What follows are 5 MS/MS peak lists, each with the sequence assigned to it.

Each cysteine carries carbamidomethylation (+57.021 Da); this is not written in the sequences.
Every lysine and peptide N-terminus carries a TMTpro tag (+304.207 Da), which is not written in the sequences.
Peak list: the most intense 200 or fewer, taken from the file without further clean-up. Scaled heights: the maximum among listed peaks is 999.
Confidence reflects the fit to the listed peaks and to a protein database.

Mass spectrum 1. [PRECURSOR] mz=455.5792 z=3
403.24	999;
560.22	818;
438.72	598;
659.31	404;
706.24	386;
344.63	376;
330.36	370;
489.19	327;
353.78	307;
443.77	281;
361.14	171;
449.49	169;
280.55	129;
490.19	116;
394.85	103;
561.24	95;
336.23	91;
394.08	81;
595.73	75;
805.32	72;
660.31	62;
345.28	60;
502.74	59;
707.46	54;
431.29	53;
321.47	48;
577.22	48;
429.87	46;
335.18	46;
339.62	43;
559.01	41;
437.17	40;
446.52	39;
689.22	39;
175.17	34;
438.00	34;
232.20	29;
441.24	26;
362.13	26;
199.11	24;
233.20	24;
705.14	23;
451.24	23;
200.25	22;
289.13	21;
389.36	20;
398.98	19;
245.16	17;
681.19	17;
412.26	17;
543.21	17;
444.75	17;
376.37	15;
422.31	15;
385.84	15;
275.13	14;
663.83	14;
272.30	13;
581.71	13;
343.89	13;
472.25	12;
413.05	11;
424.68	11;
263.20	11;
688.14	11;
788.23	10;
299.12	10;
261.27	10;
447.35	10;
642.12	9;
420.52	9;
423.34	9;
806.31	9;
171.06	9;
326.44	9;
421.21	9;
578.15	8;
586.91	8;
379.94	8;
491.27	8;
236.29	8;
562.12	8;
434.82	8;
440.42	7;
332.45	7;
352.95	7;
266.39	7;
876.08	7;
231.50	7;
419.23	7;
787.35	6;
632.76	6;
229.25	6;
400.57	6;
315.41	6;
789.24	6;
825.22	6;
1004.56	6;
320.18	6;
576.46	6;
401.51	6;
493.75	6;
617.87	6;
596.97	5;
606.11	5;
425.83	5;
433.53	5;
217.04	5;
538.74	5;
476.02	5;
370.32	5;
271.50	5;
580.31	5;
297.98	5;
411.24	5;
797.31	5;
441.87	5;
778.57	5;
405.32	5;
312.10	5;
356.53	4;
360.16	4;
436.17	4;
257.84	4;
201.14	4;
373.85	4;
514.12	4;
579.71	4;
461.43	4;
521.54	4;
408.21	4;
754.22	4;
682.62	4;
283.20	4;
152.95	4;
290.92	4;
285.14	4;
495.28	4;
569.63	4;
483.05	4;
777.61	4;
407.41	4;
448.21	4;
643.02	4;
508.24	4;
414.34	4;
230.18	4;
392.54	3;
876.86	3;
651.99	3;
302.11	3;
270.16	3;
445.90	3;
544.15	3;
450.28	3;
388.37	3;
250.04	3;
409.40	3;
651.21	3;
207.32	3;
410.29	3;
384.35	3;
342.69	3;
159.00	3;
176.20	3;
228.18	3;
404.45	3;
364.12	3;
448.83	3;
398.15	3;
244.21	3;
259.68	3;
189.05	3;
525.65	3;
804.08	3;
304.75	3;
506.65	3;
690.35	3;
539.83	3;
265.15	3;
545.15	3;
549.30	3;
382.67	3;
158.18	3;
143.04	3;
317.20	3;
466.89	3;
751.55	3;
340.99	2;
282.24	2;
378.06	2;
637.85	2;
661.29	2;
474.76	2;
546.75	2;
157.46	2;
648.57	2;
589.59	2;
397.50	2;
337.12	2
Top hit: ANSEVAQWR 0.99
PTMs: only the fixed ones
Chemical formula: C53[13C]7H94N16[15N]2O18
Intensity explained: 65%
Residues whose order the peaks leave open: A1-S3
Fragment matches: 175.17: y1, 280.55: y4++, 330.36: y5++, 344.63: b4-H2O++, 353.78: b4++, 361.14: y2, 362.13: y2 M+1, 394.08: b5-H2O++, 394.85: y6++, 403.24: b5++, 449.49: precursor-H2O+++, 489.19: y3, 502.74: b7++, 560.22: y4, 561.24: y4 M+1, 577.22: b3, 578.15: b3 M+1, 595.73: b8++, 659.31: y5, 660.31: y5 M+1, 706.24: b4, 805.32: b5, 806.31: b5 M+1

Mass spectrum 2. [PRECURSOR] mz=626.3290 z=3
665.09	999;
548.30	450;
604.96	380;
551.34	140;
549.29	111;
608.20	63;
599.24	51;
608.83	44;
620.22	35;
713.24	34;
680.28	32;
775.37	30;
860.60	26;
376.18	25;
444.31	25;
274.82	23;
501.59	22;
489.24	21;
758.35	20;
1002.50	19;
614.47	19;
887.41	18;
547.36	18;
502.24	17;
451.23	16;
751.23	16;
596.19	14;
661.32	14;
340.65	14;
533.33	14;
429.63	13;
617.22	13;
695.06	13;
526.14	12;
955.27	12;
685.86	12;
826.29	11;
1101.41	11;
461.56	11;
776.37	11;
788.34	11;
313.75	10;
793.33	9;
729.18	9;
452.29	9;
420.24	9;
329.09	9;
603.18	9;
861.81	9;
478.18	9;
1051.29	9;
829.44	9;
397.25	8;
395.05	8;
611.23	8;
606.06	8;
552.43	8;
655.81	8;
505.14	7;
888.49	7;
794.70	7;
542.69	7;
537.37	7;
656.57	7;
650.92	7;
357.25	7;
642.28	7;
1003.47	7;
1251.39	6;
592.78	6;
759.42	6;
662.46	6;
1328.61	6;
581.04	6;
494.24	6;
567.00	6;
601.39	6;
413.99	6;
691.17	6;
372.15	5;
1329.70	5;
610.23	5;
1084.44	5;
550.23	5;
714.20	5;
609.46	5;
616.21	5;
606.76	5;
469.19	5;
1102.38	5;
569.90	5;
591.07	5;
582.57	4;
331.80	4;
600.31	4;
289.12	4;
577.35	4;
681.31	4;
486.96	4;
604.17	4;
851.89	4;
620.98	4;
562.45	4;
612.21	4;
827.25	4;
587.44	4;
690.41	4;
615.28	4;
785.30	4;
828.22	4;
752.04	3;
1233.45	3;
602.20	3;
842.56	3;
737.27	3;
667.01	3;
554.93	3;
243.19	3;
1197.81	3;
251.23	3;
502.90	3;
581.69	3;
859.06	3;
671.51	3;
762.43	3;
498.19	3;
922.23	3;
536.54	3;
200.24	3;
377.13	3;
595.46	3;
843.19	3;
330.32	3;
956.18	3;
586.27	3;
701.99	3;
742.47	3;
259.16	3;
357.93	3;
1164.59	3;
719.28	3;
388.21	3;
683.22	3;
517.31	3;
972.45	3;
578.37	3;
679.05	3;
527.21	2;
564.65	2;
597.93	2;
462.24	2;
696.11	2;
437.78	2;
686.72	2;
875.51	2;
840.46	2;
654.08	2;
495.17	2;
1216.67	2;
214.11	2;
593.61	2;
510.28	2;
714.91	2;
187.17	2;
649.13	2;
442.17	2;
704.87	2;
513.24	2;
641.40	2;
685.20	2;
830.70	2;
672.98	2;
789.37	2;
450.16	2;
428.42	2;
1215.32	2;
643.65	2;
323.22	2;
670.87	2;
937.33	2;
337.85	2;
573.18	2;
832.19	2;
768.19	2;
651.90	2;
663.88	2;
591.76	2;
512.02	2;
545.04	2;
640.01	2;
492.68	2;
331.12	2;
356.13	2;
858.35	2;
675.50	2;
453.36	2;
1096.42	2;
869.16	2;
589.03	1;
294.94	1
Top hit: DIM[Oxidation]LEELSHLSNR 0.90
PTMs: oxidation on M3
Chemical formula: C73[13C]7H134N20[15N]2O27S
Intensity explained: 8%
Residues whose order the peaks leave open: D1-M3, L4-L7, S8-H9, S11-R13
Fragment matches: 376.18: y3, 377.13: y3 M+1, 489.24: y4, 599.24: y10++, 608.20: y5-H2O, 680.28: b3, 681.31: b3 M+1, 713.24: y6, 714.20: y6 M+1, 775.37: b4-H2O, 776.37: b4-H2O M+1

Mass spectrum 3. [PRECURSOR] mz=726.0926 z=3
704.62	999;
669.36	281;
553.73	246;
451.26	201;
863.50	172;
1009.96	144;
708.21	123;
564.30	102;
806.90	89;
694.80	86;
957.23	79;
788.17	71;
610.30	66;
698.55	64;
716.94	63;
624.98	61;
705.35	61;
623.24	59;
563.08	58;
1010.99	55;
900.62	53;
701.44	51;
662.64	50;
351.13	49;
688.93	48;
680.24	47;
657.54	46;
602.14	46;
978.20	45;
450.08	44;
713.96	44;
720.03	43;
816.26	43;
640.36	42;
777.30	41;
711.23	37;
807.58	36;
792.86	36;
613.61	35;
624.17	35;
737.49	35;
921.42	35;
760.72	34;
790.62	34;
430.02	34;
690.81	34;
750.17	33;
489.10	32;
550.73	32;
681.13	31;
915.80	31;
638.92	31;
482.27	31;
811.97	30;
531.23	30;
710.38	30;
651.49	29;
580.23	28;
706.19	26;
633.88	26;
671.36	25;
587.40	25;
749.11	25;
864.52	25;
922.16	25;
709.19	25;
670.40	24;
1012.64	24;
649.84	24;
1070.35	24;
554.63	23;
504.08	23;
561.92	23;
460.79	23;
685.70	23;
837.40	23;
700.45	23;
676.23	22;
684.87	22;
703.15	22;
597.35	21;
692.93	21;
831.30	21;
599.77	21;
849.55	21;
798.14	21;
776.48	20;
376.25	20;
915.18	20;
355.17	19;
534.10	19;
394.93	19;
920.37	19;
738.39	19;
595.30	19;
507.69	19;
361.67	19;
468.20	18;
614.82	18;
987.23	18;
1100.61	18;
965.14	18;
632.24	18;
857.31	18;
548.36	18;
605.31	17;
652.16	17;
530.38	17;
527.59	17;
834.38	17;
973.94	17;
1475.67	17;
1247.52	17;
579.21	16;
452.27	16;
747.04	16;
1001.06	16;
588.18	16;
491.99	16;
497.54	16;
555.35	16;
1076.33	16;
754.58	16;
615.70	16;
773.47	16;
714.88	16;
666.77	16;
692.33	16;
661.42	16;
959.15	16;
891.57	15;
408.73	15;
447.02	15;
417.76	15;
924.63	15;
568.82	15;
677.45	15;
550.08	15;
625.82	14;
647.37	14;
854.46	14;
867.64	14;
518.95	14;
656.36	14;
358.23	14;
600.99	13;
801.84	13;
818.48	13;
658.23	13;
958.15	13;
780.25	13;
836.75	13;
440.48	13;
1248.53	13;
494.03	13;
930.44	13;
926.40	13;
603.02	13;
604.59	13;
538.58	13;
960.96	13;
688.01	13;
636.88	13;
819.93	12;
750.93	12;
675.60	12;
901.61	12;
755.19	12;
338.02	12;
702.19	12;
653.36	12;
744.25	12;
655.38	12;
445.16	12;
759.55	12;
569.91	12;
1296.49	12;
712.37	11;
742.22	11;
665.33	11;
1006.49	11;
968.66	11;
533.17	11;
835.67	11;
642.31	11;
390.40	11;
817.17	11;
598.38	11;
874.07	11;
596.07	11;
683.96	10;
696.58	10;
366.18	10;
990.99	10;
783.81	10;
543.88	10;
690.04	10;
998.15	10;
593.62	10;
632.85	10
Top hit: ALLADAQLM[Oxidation]LDHLK 0.99
PTMs: oxidation on M9
Chemical formula: C85[13C]14H168N20[15N]4O27S
Intensity explained: 11%
Residues whose order the peaks leave open: A1-D5, A6-D11
Fragment matches: 451.26: y1, 452.27: y1 M+1, 564.30: y2, 694.80: y9++, 701.44: y3, 806.90: b12++, 863.50: b13++

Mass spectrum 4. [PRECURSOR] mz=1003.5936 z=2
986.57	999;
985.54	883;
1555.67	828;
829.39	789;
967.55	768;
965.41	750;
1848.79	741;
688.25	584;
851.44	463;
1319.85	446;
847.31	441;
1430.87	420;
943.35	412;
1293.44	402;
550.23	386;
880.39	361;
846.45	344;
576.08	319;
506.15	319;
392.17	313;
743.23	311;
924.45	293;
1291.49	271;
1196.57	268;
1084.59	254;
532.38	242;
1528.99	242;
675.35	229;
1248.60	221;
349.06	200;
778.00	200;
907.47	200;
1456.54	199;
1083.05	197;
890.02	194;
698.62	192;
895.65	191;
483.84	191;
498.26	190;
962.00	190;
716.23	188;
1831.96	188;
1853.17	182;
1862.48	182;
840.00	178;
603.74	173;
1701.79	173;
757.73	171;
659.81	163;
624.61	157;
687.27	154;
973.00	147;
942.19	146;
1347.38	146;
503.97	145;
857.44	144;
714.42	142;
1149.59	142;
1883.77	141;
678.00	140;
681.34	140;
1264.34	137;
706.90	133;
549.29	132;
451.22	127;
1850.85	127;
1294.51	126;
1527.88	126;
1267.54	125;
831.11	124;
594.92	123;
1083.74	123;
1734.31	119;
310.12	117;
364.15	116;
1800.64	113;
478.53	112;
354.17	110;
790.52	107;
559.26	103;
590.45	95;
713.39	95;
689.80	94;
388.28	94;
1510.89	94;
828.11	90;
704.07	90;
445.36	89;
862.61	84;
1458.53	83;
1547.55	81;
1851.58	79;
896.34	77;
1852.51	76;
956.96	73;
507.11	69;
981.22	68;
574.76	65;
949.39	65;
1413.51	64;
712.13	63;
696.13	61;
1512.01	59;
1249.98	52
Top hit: RDHPLPEVAHVK 0.99
PTMs: only the fixed ones
Chemical formula: C78[13C]14H150N22[15N]4O23
Intensity explained: 24%
Residues whose order the peaks leave open: R1-D2
Fragment matches: 451.22: y1, 532.38: y2-H2O, 550.23: y2, 559.26: b2-NH3, 576.08: b2, 687.27: y3, 696.13: b3-NH3, 713.39: b3, 857.44: y5, 986.57: y6, 1083.74: y7, 1149.59: b7, 1196.57: y8, 1248.60: b8, 1293.44: y9, 1294.51: y9 M+1, 1413.51: y10-NH3, 1430.87: y10, 1456.54: b10, 1555.67: b11

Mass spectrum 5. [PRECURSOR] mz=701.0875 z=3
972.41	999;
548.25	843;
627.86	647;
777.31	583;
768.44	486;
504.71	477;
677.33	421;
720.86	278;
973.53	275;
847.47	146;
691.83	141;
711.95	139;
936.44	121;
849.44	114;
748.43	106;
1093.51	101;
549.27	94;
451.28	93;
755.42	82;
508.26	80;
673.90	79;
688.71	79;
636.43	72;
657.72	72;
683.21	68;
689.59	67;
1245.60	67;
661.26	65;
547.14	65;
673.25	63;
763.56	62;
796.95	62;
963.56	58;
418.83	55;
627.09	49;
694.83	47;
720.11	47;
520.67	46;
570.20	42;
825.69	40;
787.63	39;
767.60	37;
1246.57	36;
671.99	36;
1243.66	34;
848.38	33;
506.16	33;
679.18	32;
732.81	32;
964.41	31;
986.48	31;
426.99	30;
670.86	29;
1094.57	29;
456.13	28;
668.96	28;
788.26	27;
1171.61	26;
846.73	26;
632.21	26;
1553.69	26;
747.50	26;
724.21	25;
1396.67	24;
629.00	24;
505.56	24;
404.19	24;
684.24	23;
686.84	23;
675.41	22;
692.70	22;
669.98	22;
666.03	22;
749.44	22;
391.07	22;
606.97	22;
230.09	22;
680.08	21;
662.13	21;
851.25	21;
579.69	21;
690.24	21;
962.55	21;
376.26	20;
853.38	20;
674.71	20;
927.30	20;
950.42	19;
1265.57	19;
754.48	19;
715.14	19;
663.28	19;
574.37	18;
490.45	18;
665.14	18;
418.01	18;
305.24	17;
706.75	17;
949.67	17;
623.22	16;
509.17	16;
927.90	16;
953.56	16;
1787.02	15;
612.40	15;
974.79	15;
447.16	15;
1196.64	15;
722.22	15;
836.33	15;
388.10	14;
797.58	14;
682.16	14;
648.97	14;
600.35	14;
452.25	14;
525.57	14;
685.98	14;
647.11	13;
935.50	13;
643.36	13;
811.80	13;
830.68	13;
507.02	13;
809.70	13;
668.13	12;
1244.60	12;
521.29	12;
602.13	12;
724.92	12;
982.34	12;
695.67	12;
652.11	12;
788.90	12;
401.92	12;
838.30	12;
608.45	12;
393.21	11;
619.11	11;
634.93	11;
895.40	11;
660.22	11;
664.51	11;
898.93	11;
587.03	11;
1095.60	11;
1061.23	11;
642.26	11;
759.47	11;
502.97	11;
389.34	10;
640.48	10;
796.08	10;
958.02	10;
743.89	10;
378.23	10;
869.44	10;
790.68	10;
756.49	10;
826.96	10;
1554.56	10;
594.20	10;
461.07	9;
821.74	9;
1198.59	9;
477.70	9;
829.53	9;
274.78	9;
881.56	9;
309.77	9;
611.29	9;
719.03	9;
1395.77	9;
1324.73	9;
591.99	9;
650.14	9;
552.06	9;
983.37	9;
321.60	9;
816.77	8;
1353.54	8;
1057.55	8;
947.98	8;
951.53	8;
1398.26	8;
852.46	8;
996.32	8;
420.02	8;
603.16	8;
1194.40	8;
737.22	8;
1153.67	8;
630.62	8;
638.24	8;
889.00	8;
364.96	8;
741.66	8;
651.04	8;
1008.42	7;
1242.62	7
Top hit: VKGDMDVSLPK 0.99
PTMs: only the fixed ones
Chemical formula: C75[13C]21H164N16[15N]6O26S
Intensity explained: 48%
Residues whose order the peaks leave open: G3-D4
Fragment matches: 376.26: a1, 404.19: b1, 418.83: b2++, 451.28: y1, 452.25: y1 M+1, 504.71: b4++, 548.25: y2, 549.27: y2 M+1, 570.20: b5++, 627.86: b6++, 677.33: b7++, 711.95: b8-H2O++, 720.86: b8++, 748.43: y4, 749.44: y4 M+1, 768.44: b9-H2O++, 777.31: b9++, 847.47: y5, 848.38: y5 M+1, 849.44: y10++, 962.55: y6, 1093.51: y7, 1094.57: y7 M+1, 1553.69: b9, 1554.56: b9 M+1

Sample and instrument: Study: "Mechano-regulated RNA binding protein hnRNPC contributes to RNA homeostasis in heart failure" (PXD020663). Sample organism: Homo sapiens. The study asks how extracellular matrix remodelling in heart failure changes the RNA-binding protein hnRNPC, its localisation to the sarcomeric Z-disk, and alternative splicing. The proteomics part uses hnRNPC immunoprecipitation and TMT-labelled quantitative proteomics. The protease used was trypsin. Spectra were recorded on Orbitrap Fusion Lumos using CID fragmentation. Fragment masses are of low resolution, good to about 0.5 m/z.